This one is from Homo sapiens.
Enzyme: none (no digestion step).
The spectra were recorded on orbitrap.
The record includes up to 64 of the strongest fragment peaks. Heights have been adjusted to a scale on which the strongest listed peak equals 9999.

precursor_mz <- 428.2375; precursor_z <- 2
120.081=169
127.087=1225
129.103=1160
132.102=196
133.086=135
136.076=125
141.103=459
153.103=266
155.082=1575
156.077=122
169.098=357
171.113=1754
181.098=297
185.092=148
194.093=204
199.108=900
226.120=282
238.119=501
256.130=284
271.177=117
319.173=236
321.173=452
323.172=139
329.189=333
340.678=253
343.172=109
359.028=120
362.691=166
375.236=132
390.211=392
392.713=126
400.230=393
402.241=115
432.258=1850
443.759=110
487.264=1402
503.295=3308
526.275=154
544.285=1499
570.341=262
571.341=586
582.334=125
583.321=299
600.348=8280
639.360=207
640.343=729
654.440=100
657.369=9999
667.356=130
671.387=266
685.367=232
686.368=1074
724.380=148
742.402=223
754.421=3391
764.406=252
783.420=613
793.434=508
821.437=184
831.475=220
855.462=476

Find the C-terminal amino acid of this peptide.
Leucine or isoleucine, L/I.

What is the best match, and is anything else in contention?
TPGPAGSRL
Confidence in the match: confident

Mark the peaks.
{"657.369": "y7", "600.348": "y6", "754.421": "y8", "503.295": "y5", "432.258": "y4", "171.113": "a2", "155.082": "internal-PG", "127.087": "internal-PG-CO", "199.108": "b2", "640.343": "y7-NH3", "238.119": "b3-H2O", "141.103": "internal-PA-CO", "169.098": "internal-PA", "329.189": "y7++", "583.321": "y6-NH3", "181.098": "b2-H2O", "256.130": "b3", "226.120": "internal-GPA", "639.360": "y7-H2O", "132.102": "y1", "362.691": "b8++", "724.380": "b8", "323.172": "internal-PGPA", "375.236": "y3", "582.334": "y6-H2O", "271.177": "y2-NH3"}

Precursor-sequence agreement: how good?
The theoretical m/z is 428.2378, which gives an error of -0.7 ppm.

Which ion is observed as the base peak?
The ion observed at m/z 657.369 is y7. It represents the last 7 residues (GPAGSRL), charge 1+.

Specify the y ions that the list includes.
y1, y3, y4, y5, y6, y7 and y8.